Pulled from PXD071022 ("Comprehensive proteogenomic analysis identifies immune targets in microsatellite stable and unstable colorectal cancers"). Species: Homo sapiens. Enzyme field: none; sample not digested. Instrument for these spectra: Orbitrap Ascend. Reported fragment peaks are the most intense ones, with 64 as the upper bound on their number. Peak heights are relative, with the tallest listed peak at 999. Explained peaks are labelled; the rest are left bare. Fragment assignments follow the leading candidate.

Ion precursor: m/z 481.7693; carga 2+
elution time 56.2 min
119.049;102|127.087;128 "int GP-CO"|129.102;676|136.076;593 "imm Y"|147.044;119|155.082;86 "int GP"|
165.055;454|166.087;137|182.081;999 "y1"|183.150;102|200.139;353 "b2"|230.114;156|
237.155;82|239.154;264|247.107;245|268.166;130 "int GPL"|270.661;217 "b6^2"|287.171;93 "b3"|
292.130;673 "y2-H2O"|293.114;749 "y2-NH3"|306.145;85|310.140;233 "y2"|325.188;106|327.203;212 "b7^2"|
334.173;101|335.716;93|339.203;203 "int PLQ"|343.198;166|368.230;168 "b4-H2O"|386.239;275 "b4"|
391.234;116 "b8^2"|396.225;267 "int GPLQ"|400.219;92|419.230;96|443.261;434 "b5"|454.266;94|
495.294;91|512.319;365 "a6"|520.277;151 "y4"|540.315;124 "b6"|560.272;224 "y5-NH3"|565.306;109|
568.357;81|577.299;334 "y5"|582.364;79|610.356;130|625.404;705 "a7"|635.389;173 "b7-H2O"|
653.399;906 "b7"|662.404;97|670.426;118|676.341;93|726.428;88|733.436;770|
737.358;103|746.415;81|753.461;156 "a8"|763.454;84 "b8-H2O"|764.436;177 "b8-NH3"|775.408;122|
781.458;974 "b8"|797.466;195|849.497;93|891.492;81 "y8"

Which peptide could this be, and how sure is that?
AKSVGPLQY [very high]
Likely also present: TQAVRAVAF, charge 2, m/z 481.78; its peaks: 166.087 (y1); 230.114 (b2); 400.219 (b4); 662.404 (y6); 726.428 (b7); 733.436 (y7); 797.466 (b8)